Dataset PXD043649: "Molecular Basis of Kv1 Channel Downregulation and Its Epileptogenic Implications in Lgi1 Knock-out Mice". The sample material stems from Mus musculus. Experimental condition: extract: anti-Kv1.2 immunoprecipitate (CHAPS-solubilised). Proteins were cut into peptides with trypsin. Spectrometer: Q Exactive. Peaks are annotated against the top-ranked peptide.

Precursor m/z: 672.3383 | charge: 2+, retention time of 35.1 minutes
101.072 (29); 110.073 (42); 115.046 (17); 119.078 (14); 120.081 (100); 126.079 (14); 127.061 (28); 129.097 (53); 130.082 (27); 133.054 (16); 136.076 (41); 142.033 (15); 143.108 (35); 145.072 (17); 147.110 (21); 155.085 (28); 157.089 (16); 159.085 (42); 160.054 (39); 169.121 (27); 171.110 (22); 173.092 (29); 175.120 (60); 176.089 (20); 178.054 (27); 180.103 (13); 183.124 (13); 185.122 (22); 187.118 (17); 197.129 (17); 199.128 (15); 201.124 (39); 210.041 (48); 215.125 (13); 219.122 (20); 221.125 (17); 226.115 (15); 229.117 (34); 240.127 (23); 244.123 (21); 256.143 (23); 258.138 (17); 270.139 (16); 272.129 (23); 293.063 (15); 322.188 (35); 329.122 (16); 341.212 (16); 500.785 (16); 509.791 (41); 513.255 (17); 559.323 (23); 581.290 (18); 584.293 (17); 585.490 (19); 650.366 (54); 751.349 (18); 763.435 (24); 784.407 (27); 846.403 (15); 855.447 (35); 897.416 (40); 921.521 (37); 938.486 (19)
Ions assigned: 110.073 [Imm-H], 175.120 [y1+], 201.124 [a2+], 229.117 [b2+], 513.255 [y5+], 584.293 [y6+], 784.407 [y8+], 855.447 [y9+], 938.486 [y10-CH4SO+]
Peptide call: DLIM[Oxidation]ALSAGGHSR, 99%
Modifications: oxidation on M4 | Molecular formula: C55H94N18O19S | Calculated monoisotopic mass: 1342.6663 Da | Mass error: -3.2 ppm | Matched intensity: 17% | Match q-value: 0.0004 | Source protein: Potassium voltage-gated channel subfamily A member 4 (Kcna4, Q61423) | Neutral mass: 1342.662 Da | Order not fixed by the main ion series: D1-L2, I3-M4, L6-S7, G9-S12